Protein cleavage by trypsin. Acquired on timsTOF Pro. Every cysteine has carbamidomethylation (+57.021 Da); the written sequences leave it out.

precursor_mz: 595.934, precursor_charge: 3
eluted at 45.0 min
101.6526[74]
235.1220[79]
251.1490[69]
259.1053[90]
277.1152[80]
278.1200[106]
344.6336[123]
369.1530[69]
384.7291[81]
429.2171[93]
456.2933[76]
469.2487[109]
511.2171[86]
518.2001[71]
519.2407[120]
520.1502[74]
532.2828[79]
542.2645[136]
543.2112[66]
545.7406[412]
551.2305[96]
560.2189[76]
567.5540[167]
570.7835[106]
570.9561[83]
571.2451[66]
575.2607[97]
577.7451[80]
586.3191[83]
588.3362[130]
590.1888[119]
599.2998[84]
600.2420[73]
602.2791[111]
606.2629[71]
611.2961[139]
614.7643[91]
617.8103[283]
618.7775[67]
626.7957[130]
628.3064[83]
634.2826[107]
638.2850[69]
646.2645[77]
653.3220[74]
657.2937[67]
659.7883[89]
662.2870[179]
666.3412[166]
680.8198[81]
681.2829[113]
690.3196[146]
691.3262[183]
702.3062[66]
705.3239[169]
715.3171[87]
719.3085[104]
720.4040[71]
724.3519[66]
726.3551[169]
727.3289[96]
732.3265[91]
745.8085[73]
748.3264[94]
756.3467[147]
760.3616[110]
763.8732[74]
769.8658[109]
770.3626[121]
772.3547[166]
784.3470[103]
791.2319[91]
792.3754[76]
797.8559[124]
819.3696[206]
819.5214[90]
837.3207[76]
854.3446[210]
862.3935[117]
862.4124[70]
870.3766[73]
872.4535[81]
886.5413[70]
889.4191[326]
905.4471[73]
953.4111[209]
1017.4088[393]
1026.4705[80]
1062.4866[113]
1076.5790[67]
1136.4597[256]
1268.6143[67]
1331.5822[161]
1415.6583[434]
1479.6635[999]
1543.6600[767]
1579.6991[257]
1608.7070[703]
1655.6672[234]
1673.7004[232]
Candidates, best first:
1. IEFELHYQEM[Oxidation]M[Oxidation]QR (90%)
Chemical formula: C77H116N20O25S2; Calculated mass: 1784.7862 Da; Share of listed intensity explained: 35%; Cleavages seen: 5 of 12; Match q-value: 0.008; Observed mass: 1784.780 Da
Fragment annotation: 519.2407 is b4, 545.7406 is y8-CH4SO++, 577.7451 is y8++, 602.2791 is y9-CH4SO++, 634.2826 is y9++, 659.7883 is b10-H2O++, 662.2870 is y5-CH4SO, 837.3207 is y6-NH3, 854.3446 is y6, 953.4111 is y7-CH4SO, 1017.4088 is y7, 1136.4597 is y8-H2O, 1479.6635 is y11-CH4SO, 1543.6600 is y11, 1608.7070 is y12-CH4SO, 1655.6672 is y12-NH3